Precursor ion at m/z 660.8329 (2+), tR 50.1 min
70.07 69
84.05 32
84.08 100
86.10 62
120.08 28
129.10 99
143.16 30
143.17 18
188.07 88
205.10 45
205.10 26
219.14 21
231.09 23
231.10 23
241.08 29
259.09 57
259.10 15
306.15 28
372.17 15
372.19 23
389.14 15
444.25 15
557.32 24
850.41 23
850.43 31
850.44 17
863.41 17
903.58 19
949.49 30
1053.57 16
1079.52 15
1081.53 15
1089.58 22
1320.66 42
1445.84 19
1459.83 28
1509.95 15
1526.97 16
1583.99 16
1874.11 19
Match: EELVSKELSTW, 0.99
Mods: none
Elemental formula: C59H93N13O21
Calculated mass: 1319.6609 Da
Mass error: -7.3 ppm
Explained intensity: 29%
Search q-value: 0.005
Protein's organism: Homo sapiens
Neutral mass: 1319.651 Da
Assignments:
205.10 → y1
306.15 → y2
850.43 → y7
949.49 → y8
259.09 → b2
372.17 → b3
241.08 → b2-H2O
231.10 → a2
1320.66 → p
86.10 → imm L/I

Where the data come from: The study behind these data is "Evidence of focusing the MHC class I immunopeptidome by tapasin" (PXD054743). Taxon: Homo sapiens. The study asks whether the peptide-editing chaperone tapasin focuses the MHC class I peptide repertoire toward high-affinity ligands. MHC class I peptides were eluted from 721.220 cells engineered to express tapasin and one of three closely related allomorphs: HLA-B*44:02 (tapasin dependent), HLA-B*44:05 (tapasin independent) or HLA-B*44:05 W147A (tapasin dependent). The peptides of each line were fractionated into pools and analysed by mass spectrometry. Sample details: strain: LCL 721.220; material: B-lymphoblast cell line; genotype: HLA-B*44:02 with tapasin; extract: MHC class I immunoaffinity purified peptides, acid eluted; fraction: 3. Measurement was carried out with no protease digestion. Which instrument? TripleTOF 5600.